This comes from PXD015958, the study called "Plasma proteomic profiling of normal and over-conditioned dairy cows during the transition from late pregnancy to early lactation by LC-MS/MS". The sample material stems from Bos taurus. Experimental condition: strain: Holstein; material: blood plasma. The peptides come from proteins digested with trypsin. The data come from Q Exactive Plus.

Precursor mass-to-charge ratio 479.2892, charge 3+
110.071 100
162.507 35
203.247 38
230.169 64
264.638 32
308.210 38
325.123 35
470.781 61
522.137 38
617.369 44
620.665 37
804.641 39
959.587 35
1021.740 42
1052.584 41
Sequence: (+229.16)-HK(+229.16)SEIAHR [low]
Precursor neutral mass: 1434.846 Da
Ion assignments: 110.071 = Imm-H; 230.169 = cleaved tag; 470.781 = b4++; 1052.584 = y7-NH3